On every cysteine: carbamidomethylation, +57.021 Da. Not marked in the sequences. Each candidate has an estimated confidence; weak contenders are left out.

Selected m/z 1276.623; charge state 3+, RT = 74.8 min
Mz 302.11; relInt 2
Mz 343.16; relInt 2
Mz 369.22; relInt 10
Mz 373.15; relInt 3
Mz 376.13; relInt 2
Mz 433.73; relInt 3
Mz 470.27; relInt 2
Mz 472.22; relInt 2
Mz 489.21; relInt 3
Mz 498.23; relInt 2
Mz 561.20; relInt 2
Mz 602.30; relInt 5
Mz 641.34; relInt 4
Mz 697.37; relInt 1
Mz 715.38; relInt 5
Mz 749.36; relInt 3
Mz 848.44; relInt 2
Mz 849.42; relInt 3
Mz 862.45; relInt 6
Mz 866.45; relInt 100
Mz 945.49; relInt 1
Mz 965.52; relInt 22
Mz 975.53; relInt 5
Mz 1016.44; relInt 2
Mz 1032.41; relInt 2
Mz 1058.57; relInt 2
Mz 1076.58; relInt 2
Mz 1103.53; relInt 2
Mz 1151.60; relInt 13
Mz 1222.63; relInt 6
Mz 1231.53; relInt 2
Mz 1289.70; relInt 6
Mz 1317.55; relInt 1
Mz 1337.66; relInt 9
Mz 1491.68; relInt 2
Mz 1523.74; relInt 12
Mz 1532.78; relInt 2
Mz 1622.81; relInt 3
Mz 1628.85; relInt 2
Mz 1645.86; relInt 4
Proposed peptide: ILSCQIFLTNVDQIGEMNEVWDAWVPQGNTPPR
Chance of being right: 0.99
PTMs: only the fixed ones; Chemical formula: C170H259N45O52S2; Calculated mass: 3826.8447 Da; Bond coverage: 18 of 32; Neutral mass: 3826.847 Da; Order taken from the database: I1-Q5, N10-V11, D12-Q13, G15-E19, P26-Q27, G28-N29, P31-R33
Matched peaks:
int WD 302.11
int VDQ 343.16
y3 369.22
int WDA 373.15
int SCQ 376.13
y8(2+) 433.73
y4 470.27
int VWDA 472.22
int LSCQ 489.21
int PQGNT 498.23
b5 602.30
y6 641.34
b6-18 697.37
b6 715.38
y8-18 848.44
y8-17 849.42
b7 862.45
y8 866.45
y9 965.52
b8 975.53
b9-18 1058.57
b9 1076.58
y10 1151.60
y11 1222.63
b11 1289.70
y12 1337.66
y13 1523.74
b13 1532.78
y14 1622.81
b14 1645.86

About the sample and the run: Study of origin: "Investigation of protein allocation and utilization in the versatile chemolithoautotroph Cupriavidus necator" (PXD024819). Organism: Cupriavidus necator H16. The sample: strain: H16 (DSM 428); genome: GCA_000009285.2; material: whole cells; setting: chemostat steady state; medium: minimal medium, ammonium limitation (fructose carbon source); dilution rate: 0.25 per hour. The protease here was trypsin. Fragment spectra were generated by HCD and measured on Q Exactive HF.